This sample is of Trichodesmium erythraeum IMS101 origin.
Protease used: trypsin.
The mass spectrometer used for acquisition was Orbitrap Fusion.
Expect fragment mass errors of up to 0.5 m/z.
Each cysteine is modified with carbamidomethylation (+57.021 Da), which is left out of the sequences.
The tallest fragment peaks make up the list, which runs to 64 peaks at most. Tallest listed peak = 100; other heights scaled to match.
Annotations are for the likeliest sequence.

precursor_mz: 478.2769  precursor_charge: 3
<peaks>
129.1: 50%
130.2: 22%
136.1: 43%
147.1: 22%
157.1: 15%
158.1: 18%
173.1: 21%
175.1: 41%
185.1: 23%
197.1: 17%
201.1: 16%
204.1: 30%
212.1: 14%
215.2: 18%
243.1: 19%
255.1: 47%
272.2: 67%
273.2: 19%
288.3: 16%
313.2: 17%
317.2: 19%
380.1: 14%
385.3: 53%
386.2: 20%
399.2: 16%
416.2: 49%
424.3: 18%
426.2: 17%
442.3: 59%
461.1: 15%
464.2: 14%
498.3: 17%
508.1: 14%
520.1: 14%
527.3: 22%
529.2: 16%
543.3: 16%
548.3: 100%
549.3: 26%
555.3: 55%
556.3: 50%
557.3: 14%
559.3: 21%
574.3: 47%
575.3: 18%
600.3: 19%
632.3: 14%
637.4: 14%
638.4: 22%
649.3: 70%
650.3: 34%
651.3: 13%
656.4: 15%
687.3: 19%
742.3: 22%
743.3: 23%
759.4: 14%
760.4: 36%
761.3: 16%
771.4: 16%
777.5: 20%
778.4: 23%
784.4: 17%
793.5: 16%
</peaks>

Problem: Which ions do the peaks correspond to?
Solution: 548.3 = y4 | 649.3 = y5 | 272.2 = y2 | 442.3 = b4 | 555.3 = b5 | 385.3 = y3 | 136.1 = Imm-Y | 175.1 = y1 | 650.3 = y5 isotope | 549.3 = y4 isotope | 527.3 = a5 | 638.4 = b6-18 | 777.5 = y6 | 386.2 = y3 isotope | 158.1 = y1-17 | 424.3 = b4-18 | 784.4 = b7 | 313.2 = b3 | 656.4 = b6 | 157.1 = y1-18 or b3(2+) | 632.3 = y5-17

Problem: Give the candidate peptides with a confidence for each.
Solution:
1. KAIEITQTYLPR (confidence 0.99)

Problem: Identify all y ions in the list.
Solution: y1, y2, y3, y4, y5 and y6.